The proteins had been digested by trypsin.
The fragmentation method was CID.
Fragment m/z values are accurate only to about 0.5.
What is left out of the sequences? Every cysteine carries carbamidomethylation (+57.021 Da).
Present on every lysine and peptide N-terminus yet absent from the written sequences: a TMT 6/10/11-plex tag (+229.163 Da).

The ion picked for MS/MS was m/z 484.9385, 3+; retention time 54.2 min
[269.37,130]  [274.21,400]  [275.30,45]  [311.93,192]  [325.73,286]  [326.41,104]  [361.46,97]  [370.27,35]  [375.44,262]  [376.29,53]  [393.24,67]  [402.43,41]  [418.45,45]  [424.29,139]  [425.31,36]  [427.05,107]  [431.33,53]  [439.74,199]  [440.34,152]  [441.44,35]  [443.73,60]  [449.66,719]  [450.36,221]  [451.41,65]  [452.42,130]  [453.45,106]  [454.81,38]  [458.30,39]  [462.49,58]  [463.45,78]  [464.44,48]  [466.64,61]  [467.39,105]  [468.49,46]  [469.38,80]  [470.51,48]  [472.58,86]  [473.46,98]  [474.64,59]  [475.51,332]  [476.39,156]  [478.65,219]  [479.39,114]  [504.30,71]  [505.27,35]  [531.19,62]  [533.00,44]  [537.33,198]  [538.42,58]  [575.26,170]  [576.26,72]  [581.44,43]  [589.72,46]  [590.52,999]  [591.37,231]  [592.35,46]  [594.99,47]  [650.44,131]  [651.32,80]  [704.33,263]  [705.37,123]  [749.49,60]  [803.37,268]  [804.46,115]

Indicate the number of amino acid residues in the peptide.
Number of residues: 11.

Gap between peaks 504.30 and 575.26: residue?
Measured gap 70.96 versus residue mass 71.04: a match to alanine (A).

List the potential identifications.
GHLLVEADDVR
Posterior probability: 99%

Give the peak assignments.
590.52 [b(9)^2]; 274.21 [y(2)]; 475.51 [b(7)^2]; 325.73 [b(4)^2]; 803.37 [y(7)]; 704.33 [y(6)]; 375.44 [b(5)^2]; 439.74 [b(6)^2]; 537.33 [b(3)]; 575.26 [y(5)]; 424.29 [b(2)]; 650.44 [b(4)]; 269.37 [b(3)^2]; 705.37 [y(6)+i]; 804.46 [y(7)+i]; 576.26 [y(5)+i]; 504.30 [y(4)]; 749.49 [b(5)]; 538.42 [b(3)+i]; 533.00 [b(8)^2]; 425.31 [b(2)+i]

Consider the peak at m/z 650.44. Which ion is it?
The m/z 650.44 peak is b(4), meaning the first 4 residues (GHLL), charge 1+.

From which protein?
E3 ubiquitin-protein ligase TRIM8 (TRIM8, Q9BZR9), residues 131 to 141.

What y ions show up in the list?
y2, y4, y5, y6 and y7.

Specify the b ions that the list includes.
b2, b3, b4, b5, b6, b7, b8 and b9.